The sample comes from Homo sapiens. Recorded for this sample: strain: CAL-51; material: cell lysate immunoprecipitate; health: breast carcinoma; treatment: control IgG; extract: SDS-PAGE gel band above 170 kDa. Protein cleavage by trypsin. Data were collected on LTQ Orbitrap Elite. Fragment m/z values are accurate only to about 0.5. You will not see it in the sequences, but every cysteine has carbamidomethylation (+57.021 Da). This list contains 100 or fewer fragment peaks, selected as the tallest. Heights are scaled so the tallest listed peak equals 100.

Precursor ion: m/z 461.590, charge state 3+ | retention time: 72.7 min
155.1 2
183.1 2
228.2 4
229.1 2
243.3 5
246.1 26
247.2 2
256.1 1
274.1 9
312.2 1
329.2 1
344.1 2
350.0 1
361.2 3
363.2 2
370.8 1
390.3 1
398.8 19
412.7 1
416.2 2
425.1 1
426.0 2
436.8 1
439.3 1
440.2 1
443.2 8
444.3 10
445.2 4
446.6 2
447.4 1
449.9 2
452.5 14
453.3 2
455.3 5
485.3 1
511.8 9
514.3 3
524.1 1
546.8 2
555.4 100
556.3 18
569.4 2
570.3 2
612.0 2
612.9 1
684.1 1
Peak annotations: 243.3 y4++; 398.8 y7++; 455.3 y8++; 511.8 y9++; 555.4 y10++; 612.0 y11++; 274.1 b2; 361.2 b3; 449.9 b8++; 569.4 b5-H2O; 246.1 a2
Leading candidate: CISLIPVN[Deamidated]GRPR (prob. 95%)
Chemical formula: C59H103N19O17S
Calculated mass: 1381.7500 Da
Cleavages seen: 6 of 11
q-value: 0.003
Source protein: Zinc finger E-box-binding homeobox 1 (ZEB1, P37275)
Location: 292-303
Organism: Homo sapiens
Observed mass: 1381.748 Da
Order not fixed by the main ion series: P6-N8, G9-R12